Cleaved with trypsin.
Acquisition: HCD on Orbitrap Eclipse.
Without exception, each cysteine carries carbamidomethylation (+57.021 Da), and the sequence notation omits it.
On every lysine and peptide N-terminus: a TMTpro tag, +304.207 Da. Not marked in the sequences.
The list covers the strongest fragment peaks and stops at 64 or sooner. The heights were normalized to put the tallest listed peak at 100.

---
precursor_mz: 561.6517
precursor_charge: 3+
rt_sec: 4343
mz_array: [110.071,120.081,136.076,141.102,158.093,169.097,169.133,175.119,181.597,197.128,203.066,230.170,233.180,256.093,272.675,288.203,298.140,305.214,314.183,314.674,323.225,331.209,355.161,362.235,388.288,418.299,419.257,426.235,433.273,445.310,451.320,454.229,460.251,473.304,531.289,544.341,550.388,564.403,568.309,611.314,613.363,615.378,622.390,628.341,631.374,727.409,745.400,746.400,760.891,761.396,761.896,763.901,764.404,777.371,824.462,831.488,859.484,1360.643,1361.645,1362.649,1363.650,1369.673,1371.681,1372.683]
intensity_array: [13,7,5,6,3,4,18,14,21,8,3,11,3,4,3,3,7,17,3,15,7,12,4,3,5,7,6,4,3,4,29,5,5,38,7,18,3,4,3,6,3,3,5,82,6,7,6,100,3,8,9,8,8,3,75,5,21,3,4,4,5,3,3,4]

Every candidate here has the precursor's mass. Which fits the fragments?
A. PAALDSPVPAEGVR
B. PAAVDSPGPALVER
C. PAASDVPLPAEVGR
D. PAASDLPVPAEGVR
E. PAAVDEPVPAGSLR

Selected: D, PAASDLPVPAEGVR.

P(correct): 99%
Assigned peaks: {"y1": 175.119, "y3": 331.209, "y4": 460.251, "y5": 531.289, "y6": 628.341, "y6 2+": 314.674, "y7": 727.409, "y8": 824.462, "b2": 473.304, "b3": 544.341, "b4": 631.374, "b5": 746.400, "b6": 859.484, "y1-NH3": 158.093, "y3-NH3": 314.183, "y6-NH3": 611.314, "b4-H2O": 613.363, "a2": 445.310, "a6": 831.488, "int(PA-CO)": 141.102, "int(PA)": 169.097, "int(PV-CO)": 169.133, "int(PV)": 197.128, "int(SD)": 203.066, "int(PAE)": 298.140, "int(PAEG)": 355.161, "int(PAEGV)": 454.229, "whole tag": 305.214}